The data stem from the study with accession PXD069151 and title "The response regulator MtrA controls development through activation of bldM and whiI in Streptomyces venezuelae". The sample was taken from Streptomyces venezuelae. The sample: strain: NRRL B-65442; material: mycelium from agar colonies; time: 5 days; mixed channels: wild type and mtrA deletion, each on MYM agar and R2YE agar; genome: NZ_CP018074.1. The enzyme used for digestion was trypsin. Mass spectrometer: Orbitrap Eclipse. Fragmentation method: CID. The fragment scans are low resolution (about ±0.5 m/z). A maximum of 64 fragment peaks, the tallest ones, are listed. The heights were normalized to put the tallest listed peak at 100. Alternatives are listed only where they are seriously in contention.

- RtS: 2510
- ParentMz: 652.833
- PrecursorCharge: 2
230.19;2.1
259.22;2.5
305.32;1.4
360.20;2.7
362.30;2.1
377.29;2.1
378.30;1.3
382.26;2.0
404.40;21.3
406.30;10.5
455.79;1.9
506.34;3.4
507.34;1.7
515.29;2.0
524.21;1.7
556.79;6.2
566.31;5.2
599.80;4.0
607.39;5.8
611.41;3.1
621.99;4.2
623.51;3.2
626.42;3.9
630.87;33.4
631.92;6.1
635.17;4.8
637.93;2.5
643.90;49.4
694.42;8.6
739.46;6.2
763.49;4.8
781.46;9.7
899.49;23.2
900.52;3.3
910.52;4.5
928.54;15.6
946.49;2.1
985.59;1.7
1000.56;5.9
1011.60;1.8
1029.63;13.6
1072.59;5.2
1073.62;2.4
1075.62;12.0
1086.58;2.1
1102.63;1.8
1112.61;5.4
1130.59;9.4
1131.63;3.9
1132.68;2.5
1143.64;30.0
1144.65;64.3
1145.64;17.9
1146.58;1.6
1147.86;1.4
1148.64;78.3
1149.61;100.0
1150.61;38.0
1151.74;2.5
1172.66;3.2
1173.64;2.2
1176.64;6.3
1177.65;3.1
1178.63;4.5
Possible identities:
#1 [TMTpro]-TC[Carbamidomethyl]GASFTTR (prob. 0.99)
Mods: a TMTpro tag on the N-terminus and carbamidomethylation on C2; Elemental formula: C48[13C]7H90N14[15N]2O18S; Calculated monoisotopic mass: 1303.6515 Da; Intensity explained: 27%; Cleavages seen: 8 of 8; From protein: Large ribosomal subunit protein bL31 (rpmE, A0A5P2BUE0); Organism: Streptomyces venezuelae; Neutral mass: 1303.651 Da
Assignments: 377.29 [y3]; 611.41 [y5]; 739.46 [y7]; 899.49 [y8]; 406.30 [b1]; 566.31 [b2]; 623.51 [b3]; 694.42 [b4]; 781.46 [b5]; 928.54 [b6]; 1029.63 [b7]; 1130.59 [b8]; 259.22 [y2-NH3]; 360.20 [y3-NH3]; 506.34 [y4-H2O]; 763.49 [b5-H2O]; 910.52 [b6-H2O]; 1011.60 [b7-H2O]; 1112.61 [b8-H2O]; 643.90 [parent-H2O 2+]; 1131.63 [b8 M+1]